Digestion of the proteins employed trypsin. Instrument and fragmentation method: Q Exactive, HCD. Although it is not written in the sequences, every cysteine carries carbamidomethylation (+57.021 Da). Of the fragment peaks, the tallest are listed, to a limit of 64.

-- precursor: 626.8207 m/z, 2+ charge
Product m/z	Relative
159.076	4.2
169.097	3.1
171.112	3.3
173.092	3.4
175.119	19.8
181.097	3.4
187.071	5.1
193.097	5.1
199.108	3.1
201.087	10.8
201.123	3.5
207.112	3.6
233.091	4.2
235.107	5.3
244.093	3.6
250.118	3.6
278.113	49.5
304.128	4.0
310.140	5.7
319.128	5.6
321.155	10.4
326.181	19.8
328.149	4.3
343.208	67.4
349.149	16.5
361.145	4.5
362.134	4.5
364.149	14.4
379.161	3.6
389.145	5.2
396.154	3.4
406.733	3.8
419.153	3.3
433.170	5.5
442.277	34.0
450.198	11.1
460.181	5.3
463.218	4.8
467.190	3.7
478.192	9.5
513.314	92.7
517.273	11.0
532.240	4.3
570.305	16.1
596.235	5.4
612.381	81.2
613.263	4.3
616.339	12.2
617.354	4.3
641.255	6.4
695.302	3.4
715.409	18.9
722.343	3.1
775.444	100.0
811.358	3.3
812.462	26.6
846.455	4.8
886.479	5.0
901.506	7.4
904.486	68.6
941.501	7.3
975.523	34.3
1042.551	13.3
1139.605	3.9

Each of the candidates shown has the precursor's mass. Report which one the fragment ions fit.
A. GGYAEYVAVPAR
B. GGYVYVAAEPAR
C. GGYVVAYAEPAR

A

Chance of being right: 99%
Marked peaks:
175.12,y(1)
343.21,y(3)
442.28,y(4)
513.31,y(5)
612.38,y(6)
775.44,y(7)
904.49,y(8)
975.52,y(9)
278.11,b(3)
349.15,b(4)
478.19,b(5)
641.26,b(6)
811.36,b(8)
326.18,y(3)-17
886.48,y(8)-18
460.18,b(5)-18
250.12,a(3)
321.16,a(4)
450.20,a(5)
613.26,a(6)
169.10,internal-PA
171.11,internal-VA
173.09,internal-AE-28
201.09,internal-AE
207.11,internal-YA-28
235.11,internal-YA
364.15,internal-YAE
463.22,internal-AEYV